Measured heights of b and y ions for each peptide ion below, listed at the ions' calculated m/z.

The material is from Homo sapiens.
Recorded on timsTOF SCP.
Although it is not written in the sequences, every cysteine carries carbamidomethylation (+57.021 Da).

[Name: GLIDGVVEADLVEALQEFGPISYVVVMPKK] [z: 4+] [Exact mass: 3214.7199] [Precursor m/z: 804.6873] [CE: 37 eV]
275.208  65% [y2]; 372.261  79% [y3]; 399.224  81% [b4]; 456.245  37% [b5]; 503.301  59% [y4]; 555.314  68% [b6]; 602.369  54% [y5]; 630.873  59% [y11++]; 654.382  60% [b7]; 701.438  79% [y6];
732.918  84% [y13++]; 800.506  49% [y7]; 854.462  100% [b9]; 1018.050  17% [y18++]; 1050.602  10% [y9]; 1163.686  34% [y10]; 1181.640  44% [b12]

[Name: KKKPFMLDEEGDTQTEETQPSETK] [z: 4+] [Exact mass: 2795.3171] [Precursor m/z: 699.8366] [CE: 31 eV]
524.743  74% [y9++]; 561.288  81% [y5]; 623.829  100% [b10++]; 689.346  39% [y6]; 709.853  62% [b12++]; 790.394  39% [y7]; 824.406  79% [b14++]; 919.437  45% [y8]; 1149.527  42% [y10]

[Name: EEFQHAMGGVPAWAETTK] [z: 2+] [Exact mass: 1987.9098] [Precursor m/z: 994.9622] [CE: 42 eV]
549.288  57% [y5]; 671.278  52% [b5]; 735.367  23% [y6]; 742.315  92% [b6]; 873.356  100% [b7]; 903.457  75% [y8]

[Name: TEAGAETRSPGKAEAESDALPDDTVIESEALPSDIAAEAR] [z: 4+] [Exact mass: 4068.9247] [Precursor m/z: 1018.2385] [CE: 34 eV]
375.199  25% [y3]; 446.236  18% [y4]; 465.238  100% [y9++]; 517.273  15% [y5]; 521.780  50% [y10++]; 559.236  18% [b6]; 630.357  24% [y6]; 745.384  20% [y7]; 786.399  32% [y15++]; 816.385  16% [b8];
832.416  11% [y8]; 929.469  76% [y9]; 986.466  37% [b20++]; 1001.484  45% [y19++]; 1042.553  19% [y10]; 1113.590  29% [y11]; 1250.078  15% [b25++]; 1307.622  22% [y25++]

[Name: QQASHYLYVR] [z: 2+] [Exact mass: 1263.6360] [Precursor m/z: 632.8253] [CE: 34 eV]
274.187  85% [y2]; 328.162  75% [b3]; 550.335  91% [y4]; 552.253  52% [b5]; 713.398  53% [y5]; 850.457  45% [y6]; 937.489  100% [y7]; 1008.526  48% [y8]

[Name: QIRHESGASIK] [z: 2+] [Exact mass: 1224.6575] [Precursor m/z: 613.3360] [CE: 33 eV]
260.197  61% [y2]; 347.229  74% [y3]; 398.251  84% [b3]; 418.266  45% [y4]; 475.287  33% [y5]; 535.310  49% [b4]; 562.320  52% [y6]; 664.353  100% [b5]; 691.362  52% [y7]; 808.406  41% [b7];
828.421  72% [y8]; 879.443  46% [b8]; 966.475  46% [b9]; 984.522  43% [y9]; 1079.559  92% [b10]

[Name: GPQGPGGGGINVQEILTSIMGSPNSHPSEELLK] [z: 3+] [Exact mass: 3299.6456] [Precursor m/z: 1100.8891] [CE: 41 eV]
283.140  66% [b3]; 340.162  74% [b4]; 502.324  55% [y4]; 551.257  41% [b7]; 625.822  64% [y11++]; 763.369  30% [y14++]; 815.451  43% [y7]; 952.510  13% [y8]; 1243.608  63% [b26++]; 1262.142  100% [y23++]

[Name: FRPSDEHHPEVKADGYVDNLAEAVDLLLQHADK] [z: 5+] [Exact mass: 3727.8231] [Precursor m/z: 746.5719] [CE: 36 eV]
333.177  38% [y3]; 412.735  100% [y7++]; 503.728  80% [b8++]; 598.294  72% [y5]; 603.289  40% [b5]; 676.364  68% [y12++]; 711.378  28% [y6]; 711.883  32% [y13++]; 730.357  54% [b12++]; 824.462  41% [y7];
825.446  47% [y15++]; 882.960  50% [y16++]

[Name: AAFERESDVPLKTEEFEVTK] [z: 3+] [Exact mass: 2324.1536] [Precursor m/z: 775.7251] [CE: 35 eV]
476.271  63% [y4]; 503.235  52% [b9++]; 551.762  75% [b10++]; 555.787  48% [y9++]; 612.330  58% [y10++]; 623.340  68% [y5]; 660.856  70% [y11++]; 672.351  86% [b12++]; 710.390  100% [y12++]; 722.875  7% [b13++];
752.383  15% [y6]; 851.918  58% [b15++]; 881.425  58% [y7]; 906.395  57% [b8]; 982.473  55% [y8]; 989.973  38% [b17++]; 1005.464  49% [b9]; 1215.600  39% [b11]; 1223.652  42% [y10]; 1320.705  25% [y11]

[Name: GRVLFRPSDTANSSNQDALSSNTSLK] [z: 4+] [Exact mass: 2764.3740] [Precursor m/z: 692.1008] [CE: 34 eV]
347.229  39% [y3]; 365.230  58% [b6++]; 368.695  48% [y7++]; 448.277  34% [y4]; 514.785  65% [b9++]; 562.320  46% [y5]; 565.309  16% [b10++]; 600.828  94% [b11++]; 649.352  48% [y6]; 657.849  50% [b12++];
682.836  59% [y13++]; 701.365  41% [b13++]; 726.352  24% [y14++]; 736.384  100% [y7]; 744.881  43% [b14++]; 801.903  56% [b15++]; 849.468  69% [y8]; 920.505  37% [y9]; 923.446  35% [b17++]; 958.964  51% [b18++];
1015.506  5% [b19++]; 1035.532  43% [y10]

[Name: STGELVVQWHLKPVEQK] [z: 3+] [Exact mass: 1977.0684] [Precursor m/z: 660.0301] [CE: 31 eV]
246.108  32% [b3]; 364.719  42% [y6++]; 375.151  41% [b4]; 404.214  47% [y3]; 488.235  41% [b5]; 489.790  52% [y8++]; 569.288  22% [b10++]; 582.830  42% [y9++]; 587.304  37% [b6]; 600.335  51% [y5];
646.859  49% [y10++]; 686.372  41% [b7]; 696.393  93% [y11++]; 728.430  44% [y6]; 745.928  49% [y12++]; 802.470  50% [y13++]; 841.514  30% [y7]; 866.991  41% [y14++]; 895.502  100% [y15++]; 978.573  26% [y8];
1000.510  13% [b9]; 1164.652  29% [y9]

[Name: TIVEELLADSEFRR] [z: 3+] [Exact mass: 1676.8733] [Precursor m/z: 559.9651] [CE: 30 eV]
331.220  39% [y2]; 347.685  52% [y5++]; 443.250  31% [b4]; 478.288  32% [y3]; 497.259  33% [y8++]; 553.801  27% [y9++]; 618.323  46% [y10++]; 682.844  86% [y11++]; 694.363  4% [y5]; 732.378  100% [y12++];
880.427  28% [y7]; 993.511  23% [y8]

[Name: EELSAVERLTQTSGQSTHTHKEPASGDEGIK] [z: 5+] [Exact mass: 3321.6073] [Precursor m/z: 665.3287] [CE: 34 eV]
259.092  21% [b2]; 317.218  33% [y3]; 372.177  72% [b3]; 437.219  58% [y9++]; 446.261  90% [y4]; 530.246  36% [b5]; 564.798  100% [b10++]; 618.309  56% [y6]; 634.318  59% [y12++]; 679.352  76% [b12++];
705.341  72% [y7]; 753.371  66% [y14++]; 776.378  37% [y8]; 803.895  66% [y15++]; 815.408  47% [b15++]; 873.431  85% [y9]; 911.440  28% [y17++]; 983.467  87% [y19++]; 1002.474  45% [y10]